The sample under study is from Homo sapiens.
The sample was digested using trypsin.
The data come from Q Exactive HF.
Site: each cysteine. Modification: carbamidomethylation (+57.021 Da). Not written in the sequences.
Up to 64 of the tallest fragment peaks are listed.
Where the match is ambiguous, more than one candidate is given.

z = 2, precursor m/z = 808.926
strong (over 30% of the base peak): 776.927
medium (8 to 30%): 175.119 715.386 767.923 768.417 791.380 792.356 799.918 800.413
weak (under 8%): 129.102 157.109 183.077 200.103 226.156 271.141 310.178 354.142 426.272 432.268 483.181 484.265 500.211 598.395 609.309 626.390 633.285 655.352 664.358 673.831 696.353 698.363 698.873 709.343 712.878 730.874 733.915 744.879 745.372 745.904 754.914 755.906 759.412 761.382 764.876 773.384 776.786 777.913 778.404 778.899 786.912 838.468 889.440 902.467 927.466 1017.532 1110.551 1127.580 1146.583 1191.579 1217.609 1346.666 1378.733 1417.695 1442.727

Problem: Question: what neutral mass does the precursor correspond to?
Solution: By the relation M = (m/z − 1.00728) × 2, M is 1615.837 Da.

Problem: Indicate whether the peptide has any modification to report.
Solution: Yes, the peptide is modified: oxidation on M7.

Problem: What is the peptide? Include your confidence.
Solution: KPTVSIM[Oxidation]EPGETRR
Assignment confidence: very strong

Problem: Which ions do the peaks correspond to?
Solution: 175.12 y1 | 432.27 y3 | 715.39 y6 | 1191.58 y10 | 696.35 y12²⁺ | 744.88 y13²⁺ | 226.16 b2 | 426.27 b4 | 626.39 b6 | 902.47 b8 | 1442.73 b13 | 157.11 y1-H2O | 698.36 y6-NH3 | 927.47 y8-CH4SO | 1127.58 y10-CH4SO | 664.36 y12-CH4SO²⁺ | 712.88 y13-CH4SO²⁺ | 310.18 b3-NH3 | 838.47 b8-CH4SO | 1378.73 b13-CH4SO | 598.40 a6 | 776.93 prec-CH4SO²⁺ | 799.92 prec-H2O²⁺ | 800.41 prec-NH3²⁺

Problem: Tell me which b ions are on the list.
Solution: b2, b4, b6, b8 and b13.